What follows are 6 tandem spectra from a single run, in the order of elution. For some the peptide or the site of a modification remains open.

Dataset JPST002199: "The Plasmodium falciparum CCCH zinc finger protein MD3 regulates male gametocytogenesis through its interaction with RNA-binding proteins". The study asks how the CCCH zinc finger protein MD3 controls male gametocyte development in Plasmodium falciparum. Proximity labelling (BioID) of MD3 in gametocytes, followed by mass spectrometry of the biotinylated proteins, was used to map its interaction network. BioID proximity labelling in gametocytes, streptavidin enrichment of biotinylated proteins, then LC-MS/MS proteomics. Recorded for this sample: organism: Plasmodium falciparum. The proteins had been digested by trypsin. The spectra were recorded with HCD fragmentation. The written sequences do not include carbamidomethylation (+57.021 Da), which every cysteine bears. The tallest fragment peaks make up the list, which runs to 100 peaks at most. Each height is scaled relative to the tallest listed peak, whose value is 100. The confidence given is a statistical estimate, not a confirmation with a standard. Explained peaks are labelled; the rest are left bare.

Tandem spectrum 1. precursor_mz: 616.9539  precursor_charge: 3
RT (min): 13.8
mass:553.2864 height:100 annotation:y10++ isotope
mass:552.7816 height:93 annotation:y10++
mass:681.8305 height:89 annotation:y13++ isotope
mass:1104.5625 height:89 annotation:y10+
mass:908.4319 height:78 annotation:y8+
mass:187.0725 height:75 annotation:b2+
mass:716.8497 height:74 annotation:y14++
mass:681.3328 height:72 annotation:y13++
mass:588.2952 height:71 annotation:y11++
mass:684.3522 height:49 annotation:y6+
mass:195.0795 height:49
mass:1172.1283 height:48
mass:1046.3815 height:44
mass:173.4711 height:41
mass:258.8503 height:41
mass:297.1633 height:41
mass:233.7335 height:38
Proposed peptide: EGETAGEAPVSHHAATER
Certainty: 90%
Could also be: none found
Theoretical neutral mass: 1847.8398 Da
Neutral mass: 1847.840 Da
Cleavage: one end was not made by the enzyme
Residues the ladder does not order: E1-G2, E3-T4, G6-E7, P9-V10, S11-H12, H13-R18

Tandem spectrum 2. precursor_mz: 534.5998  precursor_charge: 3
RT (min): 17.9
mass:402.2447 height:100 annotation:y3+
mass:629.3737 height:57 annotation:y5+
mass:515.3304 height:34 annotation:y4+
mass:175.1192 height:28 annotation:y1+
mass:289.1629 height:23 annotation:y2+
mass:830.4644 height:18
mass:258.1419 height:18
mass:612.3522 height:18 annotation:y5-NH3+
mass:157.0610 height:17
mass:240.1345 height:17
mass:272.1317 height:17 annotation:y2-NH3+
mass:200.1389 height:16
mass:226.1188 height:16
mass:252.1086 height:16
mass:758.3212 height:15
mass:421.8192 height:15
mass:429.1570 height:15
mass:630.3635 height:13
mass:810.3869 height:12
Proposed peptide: SNKPSDESQNIINR
Certainty: 90%
Could also be: none found
Theoretical neutral mass: 1600.7805 Da
Neutral mass: 1600.778 Da
Cleavage: one end was not made by the enzyme
Residues the ladder does not order: S1-Q9

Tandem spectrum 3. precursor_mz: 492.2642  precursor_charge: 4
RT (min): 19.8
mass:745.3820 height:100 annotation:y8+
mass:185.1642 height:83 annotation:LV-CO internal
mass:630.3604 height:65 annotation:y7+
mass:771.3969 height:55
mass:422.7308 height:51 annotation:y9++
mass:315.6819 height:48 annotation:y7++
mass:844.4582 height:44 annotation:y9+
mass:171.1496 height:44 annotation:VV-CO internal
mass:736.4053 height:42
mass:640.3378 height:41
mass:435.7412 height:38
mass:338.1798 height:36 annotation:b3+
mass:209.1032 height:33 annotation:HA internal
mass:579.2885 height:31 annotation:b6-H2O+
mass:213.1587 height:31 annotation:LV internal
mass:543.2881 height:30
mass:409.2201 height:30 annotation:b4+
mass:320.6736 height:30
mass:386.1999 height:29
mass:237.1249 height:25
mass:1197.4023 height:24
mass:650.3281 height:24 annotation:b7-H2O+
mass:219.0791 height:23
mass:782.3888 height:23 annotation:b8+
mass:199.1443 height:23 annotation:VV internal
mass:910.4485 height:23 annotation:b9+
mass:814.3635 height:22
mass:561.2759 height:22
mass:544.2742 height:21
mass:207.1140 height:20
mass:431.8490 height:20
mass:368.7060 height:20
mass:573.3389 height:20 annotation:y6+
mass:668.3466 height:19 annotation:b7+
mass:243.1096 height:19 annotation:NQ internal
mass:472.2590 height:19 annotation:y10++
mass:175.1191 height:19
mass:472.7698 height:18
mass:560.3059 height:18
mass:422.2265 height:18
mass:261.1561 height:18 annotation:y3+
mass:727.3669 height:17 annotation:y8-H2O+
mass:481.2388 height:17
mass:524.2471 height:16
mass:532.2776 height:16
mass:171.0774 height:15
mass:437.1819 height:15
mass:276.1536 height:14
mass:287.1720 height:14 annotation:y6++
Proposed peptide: TVHASTANQLVVDGPSKGGK
Certainty: 99%
Could also be: none found
Theoretical neutral mass: 1965.0280 Da
Neutral mass: 1965.028 Da
Cleavage: one end was not made by the enzyme
Residues the ladder does not order: T1-H3, S5-A7, P15-K17, G18-K20

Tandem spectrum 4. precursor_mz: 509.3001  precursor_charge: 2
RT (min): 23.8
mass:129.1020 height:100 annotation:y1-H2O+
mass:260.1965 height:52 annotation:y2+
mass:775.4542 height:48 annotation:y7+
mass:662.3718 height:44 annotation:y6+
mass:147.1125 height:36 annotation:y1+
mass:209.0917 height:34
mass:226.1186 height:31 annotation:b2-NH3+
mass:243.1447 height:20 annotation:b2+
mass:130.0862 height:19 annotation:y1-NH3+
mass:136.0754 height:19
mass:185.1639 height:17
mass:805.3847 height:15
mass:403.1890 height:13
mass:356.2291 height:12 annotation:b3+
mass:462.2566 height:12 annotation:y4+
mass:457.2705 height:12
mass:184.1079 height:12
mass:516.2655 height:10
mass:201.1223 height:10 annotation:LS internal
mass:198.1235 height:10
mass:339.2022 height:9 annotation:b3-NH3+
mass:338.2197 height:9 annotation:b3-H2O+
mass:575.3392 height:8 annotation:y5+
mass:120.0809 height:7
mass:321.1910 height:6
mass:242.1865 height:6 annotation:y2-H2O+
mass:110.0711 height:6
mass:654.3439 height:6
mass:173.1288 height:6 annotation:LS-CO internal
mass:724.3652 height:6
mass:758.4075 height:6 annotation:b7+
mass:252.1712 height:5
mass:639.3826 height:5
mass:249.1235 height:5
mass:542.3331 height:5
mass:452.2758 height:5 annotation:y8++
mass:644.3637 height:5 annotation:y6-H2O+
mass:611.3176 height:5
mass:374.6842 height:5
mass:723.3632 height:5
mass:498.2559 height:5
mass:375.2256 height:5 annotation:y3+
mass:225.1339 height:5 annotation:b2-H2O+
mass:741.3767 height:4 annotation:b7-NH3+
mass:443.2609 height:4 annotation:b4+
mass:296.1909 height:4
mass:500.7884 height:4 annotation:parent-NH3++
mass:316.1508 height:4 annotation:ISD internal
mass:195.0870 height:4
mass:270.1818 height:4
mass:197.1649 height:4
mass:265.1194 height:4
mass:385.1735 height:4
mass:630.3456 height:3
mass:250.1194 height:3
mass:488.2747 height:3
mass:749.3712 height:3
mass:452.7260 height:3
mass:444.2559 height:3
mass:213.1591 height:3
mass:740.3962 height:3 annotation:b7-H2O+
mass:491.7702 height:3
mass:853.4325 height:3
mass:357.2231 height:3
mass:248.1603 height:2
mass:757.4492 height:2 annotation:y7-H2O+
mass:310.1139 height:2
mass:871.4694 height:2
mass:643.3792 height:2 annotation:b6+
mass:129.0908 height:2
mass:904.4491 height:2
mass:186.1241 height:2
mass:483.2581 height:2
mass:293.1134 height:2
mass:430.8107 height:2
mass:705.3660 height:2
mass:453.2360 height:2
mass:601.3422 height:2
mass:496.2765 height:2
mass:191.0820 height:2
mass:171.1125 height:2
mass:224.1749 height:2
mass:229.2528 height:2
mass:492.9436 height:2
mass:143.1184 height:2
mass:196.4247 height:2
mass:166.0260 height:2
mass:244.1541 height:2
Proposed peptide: NKLSISDLK
Certainty: 99%
Could also be: none found
Theoretical neutral mass: 1016.5866 Da
Neutral mass: 1016.586 Da
Cleavage: one end was not made by the enzyme
Residues the ladder does not order: none

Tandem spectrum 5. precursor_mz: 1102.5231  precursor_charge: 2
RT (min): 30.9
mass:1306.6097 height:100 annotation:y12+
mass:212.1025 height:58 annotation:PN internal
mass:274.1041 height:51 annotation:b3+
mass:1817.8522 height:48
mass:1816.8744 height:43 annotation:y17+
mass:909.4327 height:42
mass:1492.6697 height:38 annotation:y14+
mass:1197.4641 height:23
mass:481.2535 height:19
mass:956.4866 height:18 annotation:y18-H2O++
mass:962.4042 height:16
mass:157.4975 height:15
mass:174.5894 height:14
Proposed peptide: SDAIPNIGEPETGISTTEESR isolated at M+1
Certainty: 60%
Could also be: none found
Neutral mass: 2203.032 Da (M+1 peak)

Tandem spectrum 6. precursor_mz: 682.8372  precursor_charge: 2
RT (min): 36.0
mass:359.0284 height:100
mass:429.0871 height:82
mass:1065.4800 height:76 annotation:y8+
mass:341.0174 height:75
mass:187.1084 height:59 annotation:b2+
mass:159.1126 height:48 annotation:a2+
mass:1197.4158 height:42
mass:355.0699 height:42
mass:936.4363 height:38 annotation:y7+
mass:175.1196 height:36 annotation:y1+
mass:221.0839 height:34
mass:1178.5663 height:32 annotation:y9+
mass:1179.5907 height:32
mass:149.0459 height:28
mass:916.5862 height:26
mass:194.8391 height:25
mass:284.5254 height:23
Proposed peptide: SVIEDDW(diox)SLIR
Certainty: 35%
Could also be: none found
Neutral mass: 1363.660 Da